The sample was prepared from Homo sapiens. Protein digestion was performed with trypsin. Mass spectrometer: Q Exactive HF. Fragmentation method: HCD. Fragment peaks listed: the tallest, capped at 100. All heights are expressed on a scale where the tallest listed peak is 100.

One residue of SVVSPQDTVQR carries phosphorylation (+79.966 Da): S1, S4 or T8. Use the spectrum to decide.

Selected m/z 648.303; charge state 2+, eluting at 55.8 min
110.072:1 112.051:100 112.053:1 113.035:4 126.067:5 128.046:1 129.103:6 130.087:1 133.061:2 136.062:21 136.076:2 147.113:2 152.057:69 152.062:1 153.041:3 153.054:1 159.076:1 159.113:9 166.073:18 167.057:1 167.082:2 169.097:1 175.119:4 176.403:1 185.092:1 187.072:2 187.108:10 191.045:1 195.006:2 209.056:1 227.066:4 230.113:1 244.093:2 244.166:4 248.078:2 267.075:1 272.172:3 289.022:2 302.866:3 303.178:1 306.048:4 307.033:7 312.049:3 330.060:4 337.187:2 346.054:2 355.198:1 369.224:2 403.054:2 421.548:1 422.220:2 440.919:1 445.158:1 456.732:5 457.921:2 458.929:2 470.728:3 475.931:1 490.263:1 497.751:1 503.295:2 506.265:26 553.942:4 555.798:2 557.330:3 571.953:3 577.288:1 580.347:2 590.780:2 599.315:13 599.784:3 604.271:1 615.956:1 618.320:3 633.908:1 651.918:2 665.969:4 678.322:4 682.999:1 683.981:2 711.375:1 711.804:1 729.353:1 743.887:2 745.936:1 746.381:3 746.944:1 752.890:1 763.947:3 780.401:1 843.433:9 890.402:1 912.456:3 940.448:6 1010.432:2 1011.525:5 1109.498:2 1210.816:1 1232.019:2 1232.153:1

Take b2 at 187.108, y8 at 1010.432 and y9 at 1109.498: this evidence fits S4 and not S1. Putting the modification on S4 matches y5 at 618.320, y6 at 746.381 and y7 at 843.433; putting it on T8 does not. Modification site S4, peptide SVVS[+79.9663]PQDTVQR.

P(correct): 99%
What each peak is:
- 159.113: a2
- 169.097: b2-H2O
- 175.119: y1
- 187.108: b2
- 303.178: y2
- 355.198: b4-H3PO4
- 422.220: y7 2+
- 456.732: y8-H3PO4 2+
- 503.295: y4
- 506.265: y9-H3PO4 2+
- 555.798: y10-H3PO4 2+
- 599.315: prec-H3PO4 2+
- 618.320: y5
- 729.353: y6-NH3
- 746.381: y6
- 843.433: y7
- 912.456: y8-H3PO4
- 1010.432: y8
- 1011.525: y9-H3PO4
- 1109.498: y9